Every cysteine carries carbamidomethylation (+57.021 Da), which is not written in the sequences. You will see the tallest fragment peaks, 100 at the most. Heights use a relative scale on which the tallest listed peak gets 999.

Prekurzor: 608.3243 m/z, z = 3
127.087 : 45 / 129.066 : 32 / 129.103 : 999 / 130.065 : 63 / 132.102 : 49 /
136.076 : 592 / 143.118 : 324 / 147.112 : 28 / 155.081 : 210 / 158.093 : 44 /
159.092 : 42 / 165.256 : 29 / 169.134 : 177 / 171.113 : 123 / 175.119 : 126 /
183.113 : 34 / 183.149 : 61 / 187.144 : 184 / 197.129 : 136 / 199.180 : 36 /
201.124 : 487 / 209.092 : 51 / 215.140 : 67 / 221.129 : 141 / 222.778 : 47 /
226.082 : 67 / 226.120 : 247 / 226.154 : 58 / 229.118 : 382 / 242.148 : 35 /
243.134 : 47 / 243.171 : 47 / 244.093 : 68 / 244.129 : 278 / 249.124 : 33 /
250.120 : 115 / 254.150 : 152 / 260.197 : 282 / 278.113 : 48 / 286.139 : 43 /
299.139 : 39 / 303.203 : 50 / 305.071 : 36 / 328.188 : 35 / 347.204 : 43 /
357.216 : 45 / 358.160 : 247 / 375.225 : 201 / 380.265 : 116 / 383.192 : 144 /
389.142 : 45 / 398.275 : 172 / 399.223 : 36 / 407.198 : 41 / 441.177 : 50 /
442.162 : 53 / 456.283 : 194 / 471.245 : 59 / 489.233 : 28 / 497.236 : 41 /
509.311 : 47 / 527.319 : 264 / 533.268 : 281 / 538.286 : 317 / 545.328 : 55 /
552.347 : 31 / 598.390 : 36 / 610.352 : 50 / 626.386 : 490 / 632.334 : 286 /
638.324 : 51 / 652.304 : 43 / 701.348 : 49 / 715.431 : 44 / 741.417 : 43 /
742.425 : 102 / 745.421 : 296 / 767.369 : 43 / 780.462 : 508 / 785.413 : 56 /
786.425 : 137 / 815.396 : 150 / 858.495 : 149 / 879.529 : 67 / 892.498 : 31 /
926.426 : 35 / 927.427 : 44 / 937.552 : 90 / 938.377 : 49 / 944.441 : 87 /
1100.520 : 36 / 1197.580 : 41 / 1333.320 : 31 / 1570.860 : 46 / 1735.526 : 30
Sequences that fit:
1. GIKVEVPGVENYYDKL | 99%
Mods: none | Formula: C84H131N19O26 | Theoretical neutral mass: 1821.9513 Da | Bonds covered: 13 of 15 | From protein: Elongation factor 2 (BJF96_g2398, A0A2J8CTE7) | Position in protein: 829-844 | Precursor neutral mass: 1821.951 Da
Labelled peaks:
| m/z | ion |
|---|---|
| 132.102 | y1 |
| 136.076 | imm Y |
| 143.118 | a2 |
| 171.113 | b2 |
| 243.171 | y2-NH3 |
| 254.150 | internal-VPG |
| 260.197 | y2 |
| 286.139 | internal-GVE |
| 328.188 | internal-VEV |
| 357.216 | y3-H2O |
| 375.225 | y3 |
| 380.265 | b4-H2O |
| 383.192 | internal-EVPG |
| 398.275 | b4 |
| 441.177 | internal-NYY |
| 442.162 | internal-YYD |
| 456.283 | internal-KVEV |
| 497.236 | internal-PGVEN |
| 509.311 | b5-H2O |
| 527.319 | b5 |
| 538.286 | y4 |
| 598.390 | a6 |
| 626.386 | b6 |
| 701.348 | y5 |
| 780.462 | b8 |
| 815.396 | y6 |
| 879.529 | b9 |
| 926.426 | y7-H2O |
| 944.441 | y7 |
| 1100.520 | y9 |
| 1197.580 | y10 |

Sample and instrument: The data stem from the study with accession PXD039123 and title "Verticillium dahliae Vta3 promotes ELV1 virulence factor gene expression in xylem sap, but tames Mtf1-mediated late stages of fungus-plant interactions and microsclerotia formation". Source organism: Verticillium dahliae JR2. Sample conditions: strain: JR2; material: mycelium; medium: potato dextrose medium; time: 5 days growth; extract: GFP-Trap pull-down eluate. Peptides were generated by digestion with trypsin. Source instrument: Q Exactive HF. Fragment m/z values are singly charged equivalents where a charge could be assigned, and as recorded otherwise.